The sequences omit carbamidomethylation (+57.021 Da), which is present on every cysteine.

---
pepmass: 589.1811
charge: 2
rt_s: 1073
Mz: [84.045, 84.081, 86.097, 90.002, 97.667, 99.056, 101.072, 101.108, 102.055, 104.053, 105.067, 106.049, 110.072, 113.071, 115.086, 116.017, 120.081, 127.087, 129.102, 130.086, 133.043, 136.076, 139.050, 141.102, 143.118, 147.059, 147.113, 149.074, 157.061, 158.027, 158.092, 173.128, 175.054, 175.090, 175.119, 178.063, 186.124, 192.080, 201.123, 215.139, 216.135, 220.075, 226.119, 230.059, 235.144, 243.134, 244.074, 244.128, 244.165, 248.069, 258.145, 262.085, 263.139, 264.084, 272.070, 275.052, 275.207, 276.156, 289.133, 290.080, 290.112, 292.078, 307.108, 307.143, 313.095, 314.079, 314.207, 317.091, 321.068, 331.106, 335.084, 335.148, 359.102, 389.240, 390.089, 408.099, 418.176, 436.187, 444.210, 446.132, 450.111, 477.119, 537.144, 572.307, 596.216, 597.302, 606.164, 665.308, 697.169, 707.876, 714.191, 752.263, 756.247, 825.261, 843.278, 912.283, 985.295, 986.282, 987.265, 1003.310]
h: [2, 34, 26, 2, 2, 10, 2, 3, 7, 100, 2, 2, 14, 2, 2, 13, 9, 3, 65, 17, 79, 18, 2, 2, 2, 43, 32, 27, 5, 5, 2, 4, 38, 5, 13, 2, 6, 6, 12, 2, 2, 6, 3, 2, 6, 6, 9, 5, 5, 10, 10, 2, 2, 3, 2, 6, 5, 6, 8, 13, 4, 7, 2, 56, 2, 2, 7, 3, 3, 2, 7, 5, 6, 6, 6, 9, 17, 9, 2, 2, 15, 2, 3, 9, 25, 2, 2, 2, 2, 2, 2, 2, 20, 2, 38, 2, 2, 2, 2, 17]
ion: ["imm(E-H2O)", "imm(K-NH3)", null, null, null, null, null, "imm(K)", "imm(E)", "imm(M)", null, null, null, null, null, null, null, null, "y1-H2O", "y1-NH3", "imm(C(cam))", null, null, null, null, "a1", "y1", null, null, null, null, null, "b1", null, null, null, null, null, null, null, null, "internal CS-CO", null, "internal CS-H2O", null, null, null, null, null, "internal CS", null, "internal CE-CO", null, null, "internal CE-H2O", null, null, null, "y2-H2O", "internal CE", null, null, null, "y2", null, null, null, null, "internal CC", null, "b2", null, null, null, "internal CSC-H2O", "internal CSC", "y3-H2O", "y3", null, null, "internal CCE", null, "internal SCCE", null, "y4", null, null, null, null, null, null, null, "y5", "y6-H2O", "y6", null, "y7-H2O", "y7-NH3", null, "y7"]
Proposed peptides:
- [Carbamyl]-MCSCCECK (0.99)
Error: -1.2 ppm | Intensity explained: 67% | Bond coverage: 7 of 7 | Protein's organism: Homo sapiens

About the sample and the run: Sample organism: Homo sapiens. Sample conditions: material: lung tissue; clinical group: lung squamous cell carcinoma tumor; method: label-free LC-MS/MS, Q Exactive, basic reversed-phase fractionation; fraction: bRPLC fraction 09. Proteins were digested with trypsin. How were the ions fragmented? By HCD.